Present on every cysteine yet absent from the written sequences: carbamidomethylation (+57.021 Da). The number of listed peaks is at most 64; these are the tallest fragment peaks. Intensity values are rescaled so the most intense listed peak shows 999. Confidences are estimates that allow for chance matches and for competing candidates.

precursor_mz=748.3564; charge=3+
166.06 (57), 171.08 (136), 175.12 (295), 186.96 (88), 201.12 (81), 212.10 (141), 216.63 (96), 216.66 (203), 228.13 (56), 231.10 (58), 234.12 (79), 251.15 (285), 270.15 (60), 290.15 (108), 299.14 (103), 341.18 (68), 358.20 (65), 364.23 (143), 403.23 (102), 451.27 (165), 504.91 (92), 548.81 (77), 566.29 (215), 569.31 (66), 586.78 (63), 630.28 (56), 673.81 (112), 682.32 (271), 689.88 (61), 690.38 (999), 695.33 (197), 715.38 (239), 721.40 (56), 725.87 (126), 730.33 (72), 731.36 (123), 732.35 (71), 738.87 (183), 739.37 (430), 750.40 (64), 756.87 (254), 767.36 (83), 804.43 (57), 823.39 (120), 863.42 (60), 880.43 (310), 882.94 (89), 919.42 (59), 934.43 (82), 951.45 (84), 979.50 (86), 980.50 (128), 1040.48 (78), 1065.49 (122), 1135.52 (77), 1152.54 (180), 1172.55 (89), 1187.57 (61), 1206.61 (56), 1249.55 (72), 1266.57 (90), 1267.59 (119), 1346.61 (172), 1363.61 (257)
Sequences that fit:
* LHISPSNMPNSNQQDYLER (firm, 99%)
Modified residues: none
Error: +1.6 ppm
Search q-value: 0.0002
Measured neutral mass: 2242.047 Da
Peak identities: [(880.43, "b8"), (175.12, "y1"), (251.15, "b2"), (682.32, "y11(2+)"), (1363.61, "y11"), (695.33, "y5"), (1152.54, "y9"), (451.27, "b4"), (364.23, "b3"), (1065.49, "y8"), (823.39, "y6"), (673.81, "y11-17(2+)"), (299.14, "PSN internal"), (1266.57, "y10"), (951.45, "y7"), (934.43, "y7-17"), (1249.55, "y10-17")]

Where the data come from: Protease: trypsin. The measurements used Q Exactive HF-X as the mass spectrometer and HCD for fragmentation.